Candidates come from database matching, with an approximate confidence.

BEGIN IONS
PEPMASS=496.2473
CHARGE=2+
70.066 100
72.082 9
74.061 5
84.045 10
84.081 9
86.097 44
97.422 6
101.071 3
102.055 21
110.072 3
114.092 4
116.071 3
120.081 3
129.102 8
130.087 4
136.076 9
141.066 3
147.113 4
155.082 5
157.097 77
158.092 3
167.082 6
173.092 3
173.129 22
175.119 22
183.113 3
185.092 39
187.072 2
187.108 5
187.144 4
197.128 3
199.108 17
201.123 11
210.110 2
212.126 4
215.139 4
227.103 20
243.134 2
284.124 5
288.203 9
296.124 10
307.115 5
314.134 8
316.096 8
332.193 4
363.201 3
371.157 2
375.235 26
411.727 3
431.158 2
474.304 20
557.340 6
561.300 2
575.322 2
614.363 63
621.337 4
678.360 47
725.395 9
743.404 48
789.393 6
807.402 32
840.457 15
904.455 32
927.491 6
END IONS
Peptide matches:
  SPEGM(ox)VSLR | 0.99
Modified residues: oxidation on M5; Monoisotopic mass: 990.4804 Da; Mass error: -0.4 ppm; Explained intensity: 85%; Bond coverage: 8 of 8; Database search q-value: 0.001; Protein: Nucleolar protein 6 (Nol6, Q8R5K4); Position in protein: 817-825; Protein's organism: Mus musculus; Precursor neutral mass: 990.480 Da; Order not shown by the fragments: none
Fragment assignments:
| m/z | ion |
|---|---|
| 70.066 | immonium P |
| 157.097 | a2 |
| 614.363 | y6-CH4SO |
| 743.404 | y7-CH4SO |
| 678.360 | y6 |
| 86.097 | immonium L/I |
| 185.092 | b2 |
| 807.402 | y7 |
| 904.455 | y8 |
| 375.235 | y3 |
| 173.129 | internal SL-CO |
| 175.119 | y1 |
| 102.055 | immonium E |
| 474.304 | y4 |
| 227.103 | internal PE |
| 199.108 | internal PE-CO |
| 840.457 | y8-CH4SO |
| 201.123 | internal SL |
| 296.124 | b3-H2O |
| 84.045 | immonium E-H2O |
| 72.082 | immonium V |
| 288.203 | y2 |
| 314.134 | b3 |
| 789.393 | y7-H2O |
| 557.340 | y5-CH4SO |
| 167.082 | b2-H2O |
| 284.124 | internal PEG |
| 187.108 | internal VS |
| 621.337 | y5 |
| 183.113 | internal SL-H2O |
| 158.092 | y1-NH3 |
| 431.158 | internal PEGM(ox) |
| 187.072 | internal EG |
| 371.157 | b4 |

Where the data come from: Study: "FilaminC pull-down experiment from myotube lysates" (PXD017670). The study covers Homo sapiens and Mus musculus. The sample: strain: C2 myotubes; material: myotube lysate pull-down eluate (gel band). Proteolysis was carried out with trypsin. Run on Q Exactive. Charge deconvolution was applied to those fragments whose charge was readable.